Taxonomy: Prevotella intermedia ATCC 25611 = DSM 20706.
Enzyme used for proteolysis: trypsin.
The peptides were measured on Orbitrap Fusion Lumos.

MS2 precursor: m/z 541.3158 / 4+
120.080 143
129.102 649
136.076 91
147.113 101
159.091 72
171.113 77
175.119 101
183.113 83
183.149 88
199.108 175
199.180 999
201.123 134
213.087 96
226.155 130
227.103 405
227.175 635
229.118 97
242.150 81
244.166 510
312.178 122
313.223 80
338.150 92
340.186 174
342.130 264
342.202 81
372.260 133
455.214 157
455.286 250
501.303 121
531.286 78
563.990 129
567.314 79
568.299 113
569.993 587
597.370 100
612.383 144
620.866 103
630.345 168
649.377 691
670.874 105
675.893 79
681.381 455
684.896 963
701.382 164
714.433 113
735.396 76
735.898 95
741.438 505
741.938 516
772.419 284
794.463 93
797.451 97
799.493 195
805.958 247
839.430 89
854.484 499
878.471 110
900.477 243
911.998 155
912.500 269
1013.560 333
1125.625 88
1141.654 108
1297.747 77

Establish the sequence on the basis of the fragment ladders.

The precursor at m/z 541.3158, charge 4+, has a neutral mass of 2161.234 Da.

y series from the C-terminal end, starting value H2O + H+ (19.018):
y1 147.113: +128.095 = K
y2 244.166: +97.053 = P
y3 372.260: +128.094 = K
y4 501.303: +129.043 = E
y5 630.345: +129.042 = E
y6 701.382: +71.037 = A
y7 772.419: +71.037 = A
y8 900.477: +128.058 = Q
y9 1013.560: +113.083 = L/I
y10 1141.654: +128.094 = K
y? 1297.747: +156.093 = a mass that would fit R, or G + V
Delta mass, final y ion to intact peptide (MH+): 864.49 = a gap (residues unknown)

Stepping through the b ions from the N-terminus, beginning from a proton (1.007):
b2 227.175: +226.168 = a mass that would fit L/I + L/I
b4 455.286: +228.111 = a mass that would fit D + L/I, or E + V, or M + P
b6 681.381: +226.095 = a mass that would fit E + P
b7 794.463: +113.082 = L/I

Given the precursor mass, the b ion at 794.463 and the y ion at 1297.747 break bonds that are 71.04 apart: A

What the steps support is (226.168 Da)(228.111 Da)(226.095 Da)LA(156.093 Da)KLQAAEEKPK; they leave the rest open. Each L may be isoleucine.

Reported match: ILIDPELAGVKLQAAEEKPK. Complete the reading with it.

- IL: calculated 226.168, observed 226.168
- ID: calculated 228.111, observed 228.111
- PE: calculated 226.095, observed 226.095
- GV: calculated 156.090, observed 156.093
Whole peptide: calculated 2161.236 Da, measured 2161.234.

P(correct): 0.99
Interpreted peaks: 147.113 y1, 244.166 y2, 372.260 y3, 501.303 y4, 630.345 y5, 701.382 y6, 772.419 y7, 900.477 y8, 1013.560 y9, 1141.654 y10, 620.866 y11^2, 1297.747 y12, 649.377 y12^2, 684.896 y13^2, 741.438 y14^2, 805.958 y15^2, 854.484 y16^2, 569.993 y16^3, 911.998 y17^2, 227.175 b2, 455.286 b4, 681.381 b6, 794.463 b7, 129.102 y1-18, 226.155 y2-18, 242.150 y4-18^2, 675.893 y13-18^2, 797.451 y15-17^2, 199.180 a2, 199.108 internal PE-28, 201.123 internal ID-28, 213.087 internal DP, 227.103 internal PE, 229.118 internal ID, 340.186 internal PEL, 342.130 internal DPE, 342.202 internal LID, 455.214 internal IDPE, 567.314 internal PELAGV, 741.938 y14^2 iso1, 912.500 y17^2 iso1